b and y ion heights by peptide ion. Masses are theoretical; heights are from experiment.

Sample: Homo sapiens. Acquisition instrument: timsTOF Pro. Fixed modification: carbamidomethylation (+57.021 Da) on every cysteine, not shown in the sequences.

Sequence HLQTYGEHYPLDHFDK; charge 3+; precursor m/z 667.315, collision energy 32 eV
251.150 347 b2
262.140 191 y2
379.209 39 b3
409.208 220 y3
436.219 220 y7++
480.257 188 b4
483.725 999 b8++
517.751 251 y8++
546.267 475 y4
565.257 414 b9++
586.280 269 y9++
613.783 230 b10++
643.320 174 b5
661.294 103 y5
700.341 81 b6
727.839 344 b12++
760.844 248 y12++
774.378 145 y6
796.368 365 b13++
811.368 305 y13++
829.384 376 b7
869.902 113 b14++
871.431 701 y7
875.397 308 y14++
927.416 42 b15++
931.939 344 y15++
966.443 290 b8
1034.494 436 y8
1129.506 184 b9

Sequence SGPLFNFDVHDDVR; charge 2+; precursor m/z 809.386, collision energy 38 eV
242.114 326 b3
274.187 999 y2
355.198 436 b4
389.214 767 y3
502.266 651 b5
504.241 519 y4
616.309 243 b6
641.300 684 y5
740.369 304 y6
763.377 254 b7
855.396 453 y7
878.404 315 b8
977.473 66 b9
1002.464 320 y8
1114.532 144 b10
1116.507 254 y9
1229.559 254 b11
1263.575 430 y10
1344.585 182 b12
1376.659 309 y11

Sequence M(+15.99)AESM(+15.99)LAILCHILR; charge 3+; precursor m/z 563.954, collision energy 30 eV
219.080 262 b2
288.203 321 y2
348.122 247 b3
349.692 455 y5++
401.287 356 y3
406.234 415 y6++
435.154 272 b4
462.776 410 y7++
498.295 495 y8++
538.346 860 y4
554.837 435 y9++
582.190 386 b5
628.354 297 y10++
671.870 163 y11++
695.274 346 b6
698.377 766 y5
736.392 475 y12++
766.311 153 b7
771.910 237 y13++
811.461 999 y6
924.545 475 y7
995.582 49 y8
1108.666 257 y9

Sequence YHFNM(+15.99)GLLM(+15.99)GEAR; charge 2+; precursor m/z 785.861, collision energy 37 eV
246.156 692 y2
301.130 999 b2
375.199 412 y3
432.220 140 y4
448.198 629 b3
562.241 280 b4
579.255 489 y5
692.340 245 y6
709.276 161 b5
805.424 182 y7
862.445 440 y8
879.382 412 b7
1123.523 391 y10
1270.592 699 y11

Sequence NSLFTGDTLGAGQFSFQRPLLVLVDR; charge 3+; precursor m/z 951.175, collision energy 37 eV
202.082 397 b2
315.166 942 b3
462.235 872 b4
540.848 397 y9++
563.282 680 b5
735.331 404 b7
795.462 383 y13++
836.378 269 b8
888.002 369 y15++
923.520 390 y16++
924.588 290 y8
949.463 638 b9
952.031 680 y17++
1006.484 213 b10
1008.573 701 y18++
1012.995 283 b19++
1059.097 290 y19++
1077.521 354 b11
1116.610 708 y20++
1145.121 786 y21++
1195.645 999 y22++
1269.179 347 y23++
1325.721 623 y24++

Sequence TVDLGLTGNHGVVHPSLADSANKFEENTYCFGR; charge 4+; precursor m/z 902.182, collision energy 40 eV
316.150 659 b3
379.209 568 y3
429.234 136 b4
486.256 863 b5
523.722 125 y8++
539.240 749 y4
582.804 613 b12++
599.340 522 b6
661.777 726 y10++
700.388 465 b7
700.868 693 b14++
702.303 749 y5
725.825 726 y11++
757.409 999 b8
782.846 125 y12++
792.910 534 b16++
803.350 250 y6
861.881 465 y14++
871.452 238 b9
884.971 738 b18++
917.393 590 y7
919.394 919 y15++
942.484 272 b19++
954.913 500 y16++
1008.511 749 b10
1046.436 318 y8
1054.971 715 y18++
1078.540 545 b22++
1103.497 272 y19++
1164.601 114 b12
1175.479 647 y9
1221.561 568 y21++
1263.669 363 b13
1271.095 329 y22++
1299.606 534 y23++
1322.547 579 y10
1400.728 114 b14

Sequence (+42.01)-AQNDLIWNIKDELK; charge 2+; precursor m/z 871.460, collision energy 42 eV
242.114 389 b2
260.197 337 y2
356.156 558 b3
389.239 598 y3
471.183 563 b4
504.266 459 y4
584.267 999 b5
632.361 424 y5
697.352 337 b6
745.445 296 y6
859.488 558 y7
883.431 250 b7
997.474 337 b8
1045.568 743 y8
1110.558 401 b9
1158.652 767 y9
1271.736 343 y10
1386.763 465 y11
1500.806 226 y12